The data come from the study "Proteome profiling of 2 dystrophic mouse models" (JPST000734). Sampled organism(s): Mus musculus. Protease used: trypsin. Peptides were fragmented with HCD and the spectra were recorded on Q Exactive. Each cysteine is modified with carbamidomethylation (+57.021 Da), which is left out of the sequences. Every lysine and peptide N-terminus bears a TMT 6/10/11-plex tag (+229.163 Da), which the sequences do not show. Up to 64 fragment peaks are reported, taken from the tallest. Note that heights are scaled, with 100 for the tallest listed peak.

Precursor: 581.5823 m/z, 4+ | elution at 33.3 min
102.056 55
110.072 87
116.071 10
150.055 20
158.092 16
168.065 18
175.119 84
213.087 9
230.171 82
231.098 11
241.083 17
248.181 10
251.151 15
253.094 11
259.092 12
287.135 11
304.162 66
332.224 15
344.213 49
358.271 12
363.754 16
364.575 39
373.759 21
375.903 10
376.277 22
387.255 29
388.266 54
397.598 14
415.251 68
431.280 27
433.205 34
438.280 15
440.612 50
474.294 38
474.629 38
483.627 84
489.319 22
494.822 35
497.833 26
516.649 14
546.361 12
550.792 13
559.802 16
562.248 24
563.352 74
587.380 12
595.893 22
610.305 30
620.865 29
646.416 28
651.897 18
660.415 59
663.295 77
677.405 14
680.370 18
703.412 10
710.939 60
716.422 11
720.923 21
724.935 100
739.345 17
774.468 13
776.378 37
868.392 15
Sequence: RKPPGPVEEVLTEEER
Conf.: confident
Chemical formula: C96[13C]8H173N25[15N]2O32; Monoisotopic mass: 2322.2949 Da; Precursor mass error: +2.2 ppm; Intensity explained: 53%; Organism: Mus musculus; Observed mass: 2322.300 Da
What each peak is: 175.119 y1, 304.162 y2, 433.205 y3, 562.248 y4, 663.295 y5, 776.378 y6, 497.833 b5++, 332.224 b5+++, 546.361 b6++, 364.575 b6+++, 595.893 b7++, 397.598 b7+++, 660.415 b8++, 440.612 b8+++, 724.935 b9++, 483.627 b9+++, 774.468 b10++, 516.649 b10+++, 158.092 y1-NH3, 287.135 y2-NH3, 363.754 b2-NH3++, 489.319 b5-NH3++, 587.380 b7-NH3++, 651.897 b8-NH3++, 716.422 b9-NH3++, 213.087 internal TE-H2O, 231.098 internal TE, 241.083 internal EE-H2O, 259.092 internal EE, 102.056 imm(E), 230.171 intact tag